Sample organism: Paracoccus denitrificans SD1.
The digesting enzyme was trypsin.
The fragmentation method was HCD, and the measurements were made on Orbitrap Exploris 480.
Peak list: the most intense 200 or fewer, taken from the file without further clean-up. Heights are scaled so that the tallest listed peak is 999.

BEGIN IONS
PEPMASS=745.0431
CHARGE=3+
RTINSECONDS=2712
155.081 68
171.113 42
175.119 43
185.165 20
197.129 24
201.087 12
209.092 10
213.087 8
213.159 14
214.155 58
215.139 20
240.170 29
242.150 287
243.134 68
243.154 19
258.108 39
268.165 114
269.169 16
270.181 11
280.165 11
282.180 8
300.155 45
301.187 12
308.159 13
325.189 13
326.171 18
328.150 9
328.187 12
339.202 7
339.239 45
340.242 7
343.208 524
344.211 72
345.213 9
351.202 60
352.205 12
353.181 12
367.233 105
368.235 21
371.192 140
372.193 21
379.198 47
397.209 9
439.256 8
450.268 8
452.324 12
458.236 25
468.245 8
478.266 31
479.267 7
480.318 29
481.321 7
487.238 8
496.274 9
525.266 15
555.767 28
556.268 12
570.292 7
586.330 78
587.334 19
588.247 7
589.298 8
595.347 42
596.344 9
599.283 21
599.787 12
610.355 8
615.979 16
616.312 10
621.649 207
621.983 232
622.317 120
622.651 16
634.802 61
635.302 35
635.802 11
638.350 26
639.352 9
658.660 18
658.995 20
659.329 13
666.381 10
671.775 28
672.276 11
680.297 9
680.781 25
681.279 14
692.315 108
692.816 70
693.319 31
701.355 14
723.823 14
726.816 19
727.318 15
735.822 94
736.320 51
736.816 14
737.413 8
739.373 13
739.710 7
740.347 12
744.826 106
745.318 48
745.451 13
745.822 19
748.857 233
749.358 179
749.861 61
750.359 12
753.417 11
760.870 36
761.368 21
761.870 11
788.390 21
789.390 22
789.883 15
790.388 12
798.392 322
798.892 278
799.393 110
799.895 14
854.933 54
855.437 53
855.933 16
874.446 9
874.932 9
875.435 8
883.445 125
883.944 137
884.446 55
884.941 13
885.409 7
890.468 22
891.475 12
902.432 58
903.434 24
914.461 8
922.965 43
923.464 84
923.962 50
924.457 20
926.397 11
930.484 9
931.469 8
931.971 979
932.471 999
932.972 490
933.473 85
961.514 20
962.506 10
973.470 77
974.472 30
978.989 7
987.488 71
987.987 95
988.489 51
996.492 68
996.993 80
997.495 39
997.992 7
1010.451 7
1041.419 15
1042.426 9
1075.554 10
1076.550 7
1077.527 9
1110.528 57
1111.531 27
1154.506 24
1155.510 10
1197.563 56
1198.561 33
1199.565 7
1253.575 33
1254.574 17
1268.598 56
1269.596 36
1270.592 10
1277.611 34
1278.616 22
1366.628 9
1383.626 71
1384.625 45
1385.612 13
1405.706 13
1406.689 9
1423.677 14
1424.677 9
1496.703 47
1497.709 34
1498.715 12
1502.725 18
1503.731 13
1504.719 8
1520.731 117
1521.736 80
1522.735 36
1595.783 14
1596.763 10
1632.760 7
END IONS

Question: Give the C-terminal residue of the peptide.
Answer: R, that is, arginine.

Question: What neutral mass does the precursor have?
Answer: Subtract 1.00728 from the m/z and multiply the result by 3: 2232.107 Da.

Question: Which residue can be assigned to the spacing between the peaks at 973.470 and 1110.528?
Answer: A gap of 137.058 fits histidine (H), residue mass 137.059.

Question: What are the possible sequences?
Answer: AGIEPGIVIDASHANSDKDPAR
Probability correct: 0.99

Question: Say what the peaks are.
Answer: 155.081 = internal PG; 171.113 = internal GI; 175.119 = y1; 185.165 = internal IV-CO; 213.087 = internal DP; 213.159 = internal IV; 214.155 = a3; 215.139 = internal IE-CO; 242.150 = b3; 243.134 = internal IE; 243.154 = b3 M+1; 268.165 = internal PGI; 269.169 = internal PGI M+1; 270.181 = internal GIV; 300.155 = internal GIE; 328.187 = internal VID; 343.208 = y3; 344.211 = y3 M+1; 345.213 = y3 M+2; 353.181 = b4-H2O; 367.233 = internal PGIV; 368.235 = internal PGIV M+1; 371.192 = b4; 372.193 = b4 M+1; 397.209 = internal GIEP; 458.236 = y4; 468.245 = b5; 480.318 = internal PGIVI; 481.321 = internal PGIVI M+1; 487.238 = y9++; 525.266 = b6; 555.767 = y10++; 556.268 = y10++ M+1; 586.330 = y5; 587.334 = y5 M+1; 595.347 = internal PGIVID; 599.283 = y11++; 599.787 = y11++ M+1; 610.355 = a7; 634.802 = y12++; 635.302 = y12++ M+1; 635.802 = y12++ M+2; 638.350 = b7; 639.352 = b7 M+1; 692.315 = y13++; 692.816 = y13++ M+1; 693.319 = y13++ M+2; 701.355 = y6; 737.413 = b8; 739.373 = p-NH3+++; 739.710 = p-NH3+++ M+1; 740.347 = y14-NH3++; 748.857 = y14++; 749.358 = y14++ M+1; 749.861 = y14++ M+2; 750.359 = y14++ M+3; 788.390 = y7; 789.390 = y15-H2O++; 798.392 = y15++; 798.892 = y15++ M+1; 799.393 = y15++ M+2; 799.895 = y15++ M+3; 854.933 = y16++; 855.437 = y16++ M+1; 855.933 = y16++ M+2; 874.446 = y17-H2O++; 874.932 = y17-NH3++; 875.435 = y17-NH3++ M+1; 883.445 = y17++; 883.944 = y17++ M+1; 884.446 = y17++ M+2; 884.941 = y17++ M+3; 885.409 = y8-NH3; 902.432 = y8; 903.434 = y8 M+1; 922.965 = y18-H2O++; 923.464 = y18-NH3++; 923.962 = y18-NH3++ M+1; 924.457 = y18-NH3++ M+2; 931.971 = y18++; 932.471 = y18++ M+1; 932.972 = y18++ M+2; 933.473 = y18++ M+3; 973.470 = y9; 974.472 = y9 M+1; 987.488 = y19-H2O++; 987.987 = y19-NH3++; 988.489 = y19-NH3++ M+1; 996.492 = y19++; 996.993 = y19++ M+1; 997.495 = y19++ M+2; 997.992 = y19++ M+3; 1110.528 = y10; 1111.531 = y10 M+1; 1197.563 = y11; 1198.561 = y11 M+1; 1199.565 = y11 M+2; 1268.598 = y12; 1269.596 = y12 M+1; 1270.592 = y12 M+2; 1383.626 = y13; 1384.625 = y13 M+1; 1496.703 = y14; 1497.709 = y14 M+1; 1498.715 = y14 M+2; 1595.783 = y15

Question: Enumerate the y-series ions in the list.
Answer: y1, y3, y4, y5, y6, y7, y8, y9, y10, y11, y12, y13, y14, y15, y16, y17, y18 and y19.